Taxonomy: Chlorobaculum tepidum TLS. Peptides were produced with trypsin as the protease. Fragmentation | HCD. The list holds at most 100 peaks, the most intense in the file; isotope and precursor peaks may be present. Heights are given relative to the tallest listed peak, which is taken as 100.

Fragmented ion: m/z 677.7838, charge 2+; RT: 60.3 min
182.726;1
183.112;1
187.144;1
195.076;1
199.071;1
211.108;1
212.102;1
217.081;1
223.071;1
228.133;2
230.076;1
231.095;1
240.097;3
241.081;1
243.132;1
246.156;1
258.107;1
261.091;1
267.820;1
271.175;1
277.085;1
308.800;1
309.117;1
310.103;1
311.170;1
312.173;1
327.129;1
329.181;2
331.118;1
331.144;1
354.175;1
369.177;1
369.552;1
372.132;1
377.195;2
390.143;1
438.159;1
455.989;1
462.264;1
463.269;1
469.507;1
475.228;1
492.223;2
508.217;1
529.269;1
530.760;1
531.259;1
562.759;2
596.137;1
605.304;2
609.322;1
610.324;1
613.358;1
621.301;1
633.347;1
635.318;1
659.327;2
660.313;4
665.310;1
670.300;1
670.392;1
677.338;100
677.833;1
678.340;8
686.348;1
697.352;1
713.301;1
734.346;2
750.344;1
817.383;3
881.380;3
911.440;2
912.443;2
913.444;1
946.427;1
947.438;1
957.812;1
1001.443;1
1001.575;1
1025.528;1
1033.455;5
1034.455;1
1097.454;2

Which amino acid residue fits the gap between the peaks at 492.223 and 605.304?
The residue matching the gap of 113.081 is leucine or isoleucine (L/I), residue mass 113.084.

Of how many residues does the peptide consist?
The peptide has 11 residues.

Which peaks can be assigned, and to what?
y9-64: 1033.455
y7-64: 817.383
b2-18: 240.097
y7: 881.380
y4: 492.223
y6: 734.346
y5: 605.304
y3: 377.195
y9: 1097.454
b3-18: 327.129
b2: 258.107
y9-64 iso1: 1034.455
b2-17: 241.081
y8-64: 946.427
y8-64 iso1: 947.438
y2: 246.156

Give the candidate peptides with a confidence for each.
EQSEM[Oxidation]EIDMAR
Conf.: very high, 99%